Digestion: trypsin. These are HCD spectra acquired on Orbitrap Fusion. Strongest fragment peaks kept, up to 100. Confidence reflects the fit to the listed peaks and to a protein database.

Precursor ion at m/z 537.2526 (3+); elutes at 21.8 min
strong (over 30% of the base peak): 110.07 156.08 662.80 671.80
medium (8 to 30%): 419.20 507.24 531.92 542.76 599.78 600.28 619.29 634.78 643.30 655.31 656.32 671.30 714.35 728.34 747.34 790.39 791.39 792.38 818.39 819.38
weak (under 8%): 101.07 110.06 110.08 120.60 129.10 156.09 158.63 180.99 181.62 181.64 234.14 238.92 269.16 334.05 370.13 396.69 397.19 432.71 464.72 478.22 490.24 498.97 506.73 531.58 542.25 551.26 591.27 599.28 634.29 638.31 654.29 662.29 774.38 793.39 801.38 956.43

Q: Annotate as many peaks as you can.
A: 156.08: y1 +H | 269.16: y2 +I | 655.31: y7 | 792.38: y8 +H | 396.69: y8^2 | 419.20: b3 +RFD | 490.24: b4 +A | 619.29: b5 +E | 747.34: b6 +Q | 818.39: b7 +A | 478.22: b8^2 +H | 506.73: b9^2 +G | 542.25: b10^2 +A | 599.28: b11^2 +N | 671.30: b13^2 +SG | 774.38: y8-H2O | 634.29: b12-NH3^2 | 662.29: b13-H2O^2 | 662.80: b13-NH3^2 | 790.39: a7 | 531.58: precursor-NH3^3 | 101.07: imm(Q) | 110.07: imm(H) | 634.78: b12-NH3^2 iso1

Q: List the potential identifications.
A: RFDAEQAHGANSGIH - 0.99